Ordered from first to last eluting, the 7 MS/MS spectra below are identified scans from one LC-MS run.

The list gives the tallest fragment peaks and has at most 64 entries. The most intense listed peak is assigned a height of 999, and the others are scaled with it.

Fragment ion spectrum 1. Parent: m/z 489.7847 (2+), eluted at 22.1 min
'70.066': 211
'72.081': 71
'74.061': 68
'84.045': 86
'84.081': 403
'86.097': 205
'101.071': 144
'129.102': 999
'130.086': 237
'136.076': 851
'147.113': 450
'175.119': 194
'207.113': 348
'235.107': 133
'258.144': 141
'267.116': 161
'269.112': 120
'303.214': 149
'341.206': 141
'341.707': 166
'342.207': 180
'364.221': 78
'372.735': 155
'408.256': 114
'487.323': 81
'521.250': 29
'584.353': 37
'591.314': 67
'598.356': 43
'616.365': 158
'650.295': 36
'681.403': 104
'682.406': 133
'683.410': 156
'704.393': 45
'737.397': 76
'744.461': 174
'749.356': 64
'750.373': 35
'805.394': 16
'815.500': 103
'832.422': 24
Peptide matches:
* YAKEVLQK (prob. 0.99)
Mods: none
Theoretical neutral mass: 977.5546 Da
Protein: DNA-directed RNA polymerase II subunit RPB2 (Polr2b, Q8CFI7)
Location: 338-345
Peak labels: y1-H2O (129.10), imm. Y (136.08), y1 (147.11), imm. K-NH3 (84.08), a2 (207.11), y1-NH3 (130.09), imm. L/I (86.10), y6 (744.46), y5 (616.37), y6²⁺ (372.74), imm. Q (101.07), y2-NH3 (258.14), b2 (235.11), y7²⁺ (408.26), y7 (815.50), imm. E-H2O (84.05), y4 (487.32), y6-NH3²⁺ (364.22), imm. V (72.08), b5 (591.31), b6 (704.39), y5-H2O (598.36)

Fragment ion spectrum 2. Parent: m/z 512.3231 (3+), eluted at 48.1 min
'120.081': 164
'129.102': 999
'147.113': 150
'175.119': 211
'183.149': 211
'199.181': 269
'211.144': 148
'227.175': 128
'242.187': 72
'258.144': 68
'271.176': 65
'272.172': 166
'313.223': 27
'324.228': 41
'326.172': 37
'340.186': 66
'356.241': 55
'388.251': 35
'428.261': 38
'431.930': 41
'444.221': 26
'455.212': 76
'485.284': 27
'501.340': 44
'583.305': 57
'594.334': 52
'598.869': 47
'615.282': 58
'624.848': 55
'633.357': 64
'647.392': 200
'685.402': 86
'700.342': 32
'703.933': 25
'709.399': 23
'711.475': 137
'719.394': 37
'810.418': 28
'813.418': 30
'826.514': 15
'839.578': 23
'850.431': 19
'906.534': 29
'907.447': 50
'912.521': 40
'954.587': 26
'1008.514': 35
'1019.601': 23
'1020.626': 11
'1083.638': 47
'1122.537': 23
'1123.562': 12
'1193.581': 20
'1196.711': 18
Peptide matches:
* KLPLEDKPLLLQK (prob. 0.99)
Mods: none
Theoretical neutral mass: 1533.9494 Da
Protein: N-acetyltransferase ESCO2 (Esco2, Q8CIB9)
Location: 231-243
Peak labels: y1-H2O (129.10), y11²⁺ (647.39), y1 (147.11), y6 (711.48), internal-PLED (455.21), b2 (242.19), y2-NH3 (258.14), b6-NH3²⁺ (340.19), internal-PLEDK (583.31), y6²⁺ (356.24), y9 (1083.64), y10²⁺ (598.87), y4 (501.34), internal-LPL (324.23), y11³⁺ (431.93), y3 (388.25), y8 (954.59), y12²⁺ (703.93), y7 (839.58), y10 (1196.71)

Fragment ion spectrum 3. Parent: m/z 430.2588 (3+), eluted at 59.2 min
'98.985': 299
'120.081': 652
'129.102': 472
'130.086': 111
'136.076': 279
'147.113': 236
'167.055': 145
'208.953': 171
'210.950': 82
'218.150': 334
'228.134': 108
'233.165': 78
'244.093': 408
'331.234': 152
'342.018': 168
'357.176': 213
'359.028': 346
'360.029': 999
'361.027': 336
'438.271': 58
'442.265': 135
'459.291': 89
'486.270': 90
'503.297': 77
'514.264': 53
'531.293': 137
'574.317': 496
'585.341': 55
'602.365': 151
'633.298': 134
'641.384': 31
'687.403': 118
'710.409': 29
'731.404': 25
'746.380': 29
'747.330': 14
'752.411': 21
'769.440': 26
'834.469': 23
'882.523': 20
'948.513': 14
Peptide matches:
* VKLNFLDQIAK (prob. 0.99)
Mods: none
Theoretical neutral mass: 1287.7551 Da
Protein: Lysine-specific demethylase 5B (Kdm5b, Q80Y84)
Location: 99-109
Peak labels: imm. F (120.08), y5 (574.32), y1-H2O (129.10), y2 (218.15), y1 (147.11), internal-LDQ (357.18), y3 (331.23), b5 (602.37), y4-NH3 (442.27), y6 (687.40), y1-NH3 (130.09), y4 (459.29), internal-KLNF (503.30), b4-NH3 (438.27), b5-NH3 (585.34), y7 (834.47), y8 (948.51)

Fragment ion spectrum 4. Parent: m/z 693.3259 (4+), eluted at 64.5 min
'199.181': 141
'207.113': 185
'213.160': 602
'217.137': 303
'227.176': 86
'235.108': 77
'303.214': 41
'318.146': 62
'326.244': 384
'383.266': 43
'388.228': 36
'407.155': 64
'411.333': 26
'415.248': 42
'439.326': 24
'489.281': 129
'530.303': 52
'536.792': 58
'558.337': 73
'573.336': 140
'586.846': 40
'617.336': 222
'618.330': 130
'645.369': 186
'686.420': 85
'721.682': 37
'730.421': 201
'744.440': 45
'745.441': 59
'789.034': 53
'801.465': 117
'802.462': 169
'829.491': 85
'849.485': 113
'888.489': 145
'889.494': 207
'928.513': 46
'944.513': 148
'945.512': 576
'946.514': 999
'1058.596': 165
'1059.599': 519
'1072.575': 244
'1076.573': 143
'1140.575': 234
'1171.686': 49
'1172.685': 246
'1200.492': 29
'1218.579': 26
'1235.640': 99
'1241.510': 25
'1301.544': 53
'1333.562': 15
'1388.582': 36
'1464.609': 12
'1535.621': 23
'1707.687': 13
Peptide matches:
* FSTASDMRFEDTFYGADVIQGERK (prob. 0.90)
Mods: none
Theoretical neutral mass: 2769.2704 Da
Protein: Lysine-specific demethylase 4C (Kdm4c, Q8VCD7)
Location: 996-1019
Peak labels: y10 (1072.58), y5 (617.34), y6 (730.42), a2 (207.11), y8 (944.51), y4 (489.28), y11 (1235.64), y7 (829.49), b2 (235.11), internal-YGAD (407.16), b3-H2O (318.15), y10²⁺ (536.79), y7²⁺ (415.25), y2 (303.21), b12 (1388.58)
Probable second peptide in the scan: VIIIGSGVSGLAAAR (2+), giving b2 (213.16), b3 (326.24), y4 (388.23), b4 (439.33), y6 (558.34), y7 (645.37), y8 (744.44), y10 (888.49), y11 (945.51), y12 (1058.60), y13 (1171.69)

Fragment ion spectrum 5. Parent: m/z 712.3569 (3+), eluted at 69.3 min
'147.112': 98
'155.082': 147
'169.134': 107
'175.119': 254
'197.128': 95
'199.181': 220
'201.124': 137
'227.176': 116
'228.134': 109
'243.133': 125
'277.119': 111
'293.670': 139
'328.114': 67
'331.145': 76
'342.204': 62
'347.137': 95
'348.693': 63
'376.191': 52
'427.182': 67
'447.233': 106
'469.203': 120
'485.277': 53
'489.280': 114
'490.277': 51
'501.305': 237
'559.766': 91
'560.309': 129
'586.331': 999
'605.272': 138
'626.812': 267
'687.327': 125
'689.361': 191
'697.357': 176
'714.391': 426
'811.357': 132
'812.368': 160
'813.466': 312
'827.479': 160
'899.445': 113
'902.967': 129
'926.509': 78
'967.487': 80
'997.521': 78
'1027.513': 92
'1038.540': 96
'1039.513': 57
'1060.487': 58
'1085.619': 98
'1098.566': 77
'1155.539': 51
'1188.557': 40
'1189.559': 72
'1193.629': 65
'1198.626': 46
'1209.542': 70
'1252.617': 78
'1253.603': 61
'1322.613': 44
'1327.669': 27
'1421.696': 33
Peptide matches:
* ESEVELPVPGAGADGPEPGLSK (prob. 0.90)
Mods: none
Theoretical neutral mass: 2134.0430 Da
Protein: RNA binding protein fox-1 homolog 2 (Rbfox2, Q8BP71)
Location: 26-47
Peak labels: y14²⁺ (626.81), y5 (501.31), b6 (687.33), y9 (899.45), y1 (147.11), y11 (1027.51), y14 (1252.62), b3-H2O (328.11), b4-H2O (427.18)

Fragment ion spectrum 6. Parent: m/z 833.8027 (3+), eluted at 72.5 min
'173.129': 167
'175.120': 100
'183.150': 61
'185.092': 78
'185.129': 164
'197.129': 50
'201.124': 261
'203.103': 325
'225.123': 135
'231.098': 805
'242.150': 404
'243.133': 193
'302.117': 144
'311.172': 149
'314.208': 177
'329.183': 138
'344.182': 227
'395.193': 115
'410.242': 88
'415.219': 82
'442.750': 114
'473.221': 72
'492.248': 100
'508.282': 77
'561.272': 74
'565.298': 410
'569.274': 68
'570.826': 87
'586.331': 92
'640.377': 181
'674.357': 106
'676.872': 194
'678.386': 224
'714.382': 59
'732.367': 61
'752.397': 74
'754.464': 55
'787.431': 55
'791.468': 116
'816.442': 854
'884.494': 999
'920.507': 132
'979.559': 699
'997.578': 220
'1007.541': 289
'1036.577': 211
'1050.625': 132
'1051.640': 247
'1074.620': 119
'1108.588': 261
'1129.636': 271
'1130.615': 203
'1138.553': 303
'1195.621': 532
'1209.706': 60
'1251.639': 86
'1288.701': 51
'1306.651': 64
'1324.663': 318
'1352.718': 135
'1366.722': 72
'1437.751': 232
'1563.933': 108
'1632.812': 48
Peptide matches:
* LQSVNPPEAPKELVIPLIQNGSR (prob. 0.99)
Mods: none
Theoretical neutral mass: 2498.3857 Da
Protein: G-patch domain and KOW motifs-containing protein (Gpkow, Q56A08)
Location: 55-77
Peak labels: y8 (884.49), y18²⁺ (979.56), b2 (242.15), y21²⁺ (1129.64), y9 (997.58), y19²⁺ (1036.58), b3-H2O (311.17), b3 (329.18), b2-NH3 (225.12), internal-PPEA (395.19), y8²⁺ (442.75), y14 (1563.93), y6 (674.36), internal-PPEAP (492.25), y1 (175.12), b4-H2O (410.24), y5 (561.27), y7 (787.43)

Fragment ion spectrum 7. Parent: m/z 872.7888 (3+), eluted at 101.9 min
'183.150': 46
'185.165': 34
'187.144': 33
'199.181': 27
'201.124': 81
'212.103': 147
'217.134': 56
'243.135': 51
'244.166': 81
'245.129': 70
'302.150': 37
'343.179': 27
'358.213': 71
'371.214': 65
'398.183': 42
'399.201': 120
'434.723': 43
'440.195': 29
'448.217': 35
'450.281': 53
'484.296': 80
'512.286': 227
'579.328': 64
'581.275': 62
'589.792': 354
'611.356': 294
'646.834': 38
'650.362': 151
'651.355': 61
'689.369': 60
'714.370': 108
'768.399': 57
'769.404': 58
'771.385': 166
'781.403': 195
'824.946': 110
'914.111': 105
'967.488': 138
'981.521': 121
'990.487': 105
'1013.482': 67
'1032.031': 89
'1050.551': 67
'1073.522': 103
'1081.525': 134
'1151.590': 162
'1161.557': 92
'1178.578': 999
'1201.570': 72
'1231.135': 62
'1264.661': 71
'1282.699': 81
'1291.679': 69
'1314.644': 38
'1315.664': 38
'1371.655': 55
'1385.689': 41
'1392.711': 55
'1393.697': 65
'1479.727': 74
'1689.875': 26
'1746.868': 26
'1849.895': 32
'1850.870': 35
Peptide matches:
* GVPGPFLVCGPLSTLPNWMAEFKR (prob. 0.99)
Mods: none
Theoretical neutral mass: 2615.3393 Da
Protein: Lymphocyte-specific helicase (Hells, Q60848)
Location: 252-275
Peak labels: y9 (1178.58), y9²⁺ (589.79), internal-PGPFLV (611.36), internal-PGPFL (512.29), y6 (781.40), y5 (650.36), internal-PN (212.10), y7 (967.49), y8 (1081.53), internal-PGPF (399.20), y9-NH3 (1161.56), internal-LS (201.12), y12 (1479.73), internal-PFL (358.21), internal-PF (245.13), y10 (1291.68), y4 (579.33), y9-NH3²⁺ (581.28), y3-NH3²⁺ (217.13), y11 (1392.71), y3 (450.28), internal-PNW (398.18), internal-GPF (302.15), y16 (1849.90), y14 (1689.88)

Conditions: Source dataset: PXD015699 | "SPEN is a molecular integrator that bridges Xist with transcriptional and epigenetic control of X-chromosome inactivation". This sample is of Mus musculus origin. Experimental condition: material: nuclear extract; extract: GFP-trap immunoprecipitate. Proteolysis: trypsin. Which instrument and fragmentation? Q Exactive HF-X and HCD.